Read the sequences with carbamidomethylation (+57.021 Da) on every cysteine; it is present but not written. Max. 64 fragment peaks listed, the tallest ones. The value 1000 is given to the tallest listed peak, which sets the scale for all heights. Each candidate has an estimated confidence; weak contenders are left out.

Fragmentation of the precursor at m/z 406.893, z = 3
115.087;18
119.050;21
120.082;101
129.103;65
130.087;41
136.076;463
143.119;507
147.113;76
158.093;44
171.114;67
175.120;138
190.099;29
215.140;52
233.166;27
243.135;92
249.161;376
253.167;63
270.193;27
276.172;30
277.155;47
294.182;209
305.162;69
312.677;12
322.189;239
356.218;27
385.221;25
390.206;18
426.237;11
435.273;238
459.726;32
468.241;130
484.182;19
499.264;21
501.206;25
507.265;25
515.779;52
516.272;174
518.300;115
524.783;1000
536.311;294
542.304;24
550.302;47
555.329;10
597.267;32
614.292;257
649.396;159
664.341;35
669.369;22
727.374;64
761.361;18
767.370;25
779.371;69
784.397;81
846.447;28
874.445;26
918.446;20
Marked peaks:
| m/z | ion |
|---|---|
| 175.120 | y1 |
| 322.189 | y2 |
| 435.273 | y3 |
| 550.302 | y4 |
| 664.341 | y5 |
| 779.371 | y6 |
| 468.241 | y7++ |
| 524.783 | y8++ |
| 171.114 | b2 |
| 555.329 | b5 |
| 669.369 | b6 |
| 784.397 | b7 |
| 158.093 | y1-NH3 |
| 305.162 | y2-NH3 |
| 761.361 | y6-H2O |
| 918.446 | y7-NH3 |
| 459.726 | y7-NH3++ |
| 515.779 | y8-H2O++ |
| 516.272 | y8-NH3++ |
| 767.370 | b7-NH3 |
| 143.119 | a2 |
| 270.193 | int(LR) |
| 385.221 | int(LRD) |
| 499.264 | int(LRDN) |
| 501.206 | int(RDND) |
| 120.082 | Imm-F |
Peptide: GLLRDNDLFR (99%)
Molecular formula: C53H87N17O16 | Monoisotopic mass: 1217.6517 Da | Bonds covered: 8 of 9 | Source protein: Pleckstrin homology domain-containing family G member 5 (PLEKHG5, O94827) | Location: 451-460 | Protein's organism: Homo sapiens

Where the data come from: The sample comes from Homo sapiens. Proteins were subjected to digestion with trypsin. Spectra were acquired by HCD fragmentation.